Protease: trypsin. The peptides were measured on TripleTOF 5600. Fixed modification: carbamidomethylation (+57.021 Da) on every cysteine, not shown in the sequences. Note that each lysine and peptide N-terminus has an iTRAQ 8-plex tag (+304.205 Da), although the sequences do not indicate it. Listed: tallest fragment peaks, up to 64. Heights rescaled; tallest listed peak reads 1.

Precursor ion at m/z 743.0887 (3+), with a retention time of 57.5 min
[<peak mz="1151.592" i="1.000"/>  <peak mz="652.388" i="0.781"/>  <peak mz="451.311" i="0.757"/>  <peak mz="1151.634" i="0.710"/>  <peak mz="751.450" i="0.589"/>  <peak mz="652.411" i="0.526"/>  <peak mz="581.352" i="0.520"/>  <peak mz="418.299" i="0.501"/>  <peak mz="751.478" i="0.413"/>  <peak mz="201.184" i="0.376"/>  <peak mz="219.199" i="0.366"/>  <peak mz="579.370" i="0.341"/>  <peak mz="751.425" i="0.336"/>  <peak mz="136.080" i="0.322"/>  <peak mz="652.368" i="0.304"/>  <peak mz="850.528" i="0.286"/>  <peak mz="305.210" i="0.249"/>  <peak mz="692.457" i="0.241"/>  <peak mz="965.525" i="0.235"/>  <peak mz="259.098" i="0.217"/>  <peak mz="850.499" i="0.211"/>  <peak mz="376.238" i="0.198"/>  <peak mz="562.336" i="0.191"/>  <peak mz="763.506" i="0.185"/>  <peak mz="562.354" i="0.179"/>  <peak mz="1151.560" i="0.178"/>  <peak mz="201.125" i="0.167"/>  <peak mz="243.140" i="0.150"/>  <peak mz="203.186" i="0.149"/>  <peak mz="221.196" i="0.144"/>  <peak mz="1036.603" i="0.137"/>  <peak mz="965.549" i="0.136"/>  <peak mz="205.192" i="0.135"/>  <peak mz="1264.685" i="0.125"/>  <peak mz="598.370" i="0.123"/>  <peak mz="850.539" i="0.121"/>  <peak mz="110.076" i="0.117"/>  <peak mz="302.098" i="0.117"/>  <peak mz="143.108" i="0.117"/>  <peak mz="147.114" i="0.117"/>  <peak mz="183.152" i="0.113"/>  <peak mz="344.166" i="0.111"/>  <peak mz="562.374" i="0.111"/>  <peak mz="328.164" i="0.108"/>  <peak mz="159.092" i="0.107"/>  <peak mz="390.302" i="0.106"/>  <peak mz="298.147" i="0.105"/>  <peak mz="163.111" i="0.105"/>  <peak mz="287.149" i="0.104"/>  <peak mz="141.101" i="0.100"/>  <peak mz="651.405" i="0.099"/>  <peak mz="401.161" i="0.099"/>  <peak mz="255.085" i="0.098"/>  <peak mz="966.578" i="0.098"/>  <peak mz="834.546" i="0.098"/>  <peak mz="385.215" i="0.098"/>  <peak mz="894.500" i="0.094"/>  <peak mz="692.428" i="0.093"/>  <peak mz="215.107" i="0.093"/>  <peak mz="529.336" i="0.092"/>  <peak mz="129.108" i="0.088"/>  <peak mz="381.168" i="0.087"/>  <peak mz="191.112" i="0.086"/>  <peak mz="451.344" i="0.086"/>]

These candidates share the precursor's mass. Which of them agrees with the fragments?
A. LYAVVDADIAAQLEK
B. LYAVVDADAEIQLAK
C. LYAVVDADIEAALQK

Choose C, LYAVVDADIEAALQK. b and y ions with a match: 10 for A, 10 for B and 14 for C.

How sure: 99%
Assigned peaks: 652.388 b3; 451.311 y1; 1151.634 b8; 581.352 b2; 418.299 b1; 751.478 b4; 579.370 y2; 305.210 cleaved tag; 692.457 y3; 763.506 y4; 562.354 y2-NH3; 1036.603 b7; 965.549 b6; 1264.685 b9; 850.539 b5; 302.098 internal-DAD; 390.302 a1; 834.546 y5